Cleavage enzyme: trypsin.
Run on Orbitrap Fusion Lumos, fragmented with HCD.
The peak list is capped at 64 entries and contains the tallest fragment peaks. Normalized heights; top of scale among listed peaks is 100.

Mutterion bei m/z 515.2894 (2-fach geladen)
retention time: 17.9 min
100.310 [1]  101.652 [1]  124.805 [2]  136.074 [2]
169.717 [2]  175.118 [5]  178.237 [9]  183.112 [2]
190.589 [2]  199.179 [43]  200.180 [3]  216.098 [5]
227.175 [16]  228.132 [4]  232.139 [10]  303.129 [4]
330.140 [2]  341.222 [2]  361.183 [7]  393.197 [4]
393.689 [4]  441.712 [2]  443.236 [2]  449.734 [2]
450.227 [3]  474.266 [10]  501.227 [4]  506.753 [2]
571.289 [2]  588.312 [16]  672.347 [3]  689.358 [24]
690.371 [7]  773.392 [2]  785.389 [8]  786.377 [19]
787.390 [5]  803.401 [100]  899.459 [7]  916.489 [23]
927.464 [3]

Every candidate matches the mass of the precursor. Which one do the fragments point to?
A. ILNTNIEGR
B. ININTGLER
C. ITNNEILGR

A fits best. Totals of matched b and y ions: 10 for A, 6 for B and 3 for C.

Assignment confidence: secure, 99%
Fragment annotation: {"175.118": "y1", "232.139": "y2", "361.183": "y3", "474.266": "y4", "588.312": "y5", "689.358": "y6", "803.401": "y7", "916.489": "y8", "227.175": "b2", "341.222": "b3", "571.289": "y5-NH3", "785.389": "y7-H2O", "786.377": "y7-NH3", "393.197": "y7-H2O^2+", "393.689": "y7-NH3^2+", "899.459": "y8-NH3", "449.734": "y8-H2O^2+", "450.227": "y8-NH3^2+", "199.179": "a2", "216.098": "internal-NT", "228.132": "internal-LN", "330.140": "internal-NTN"}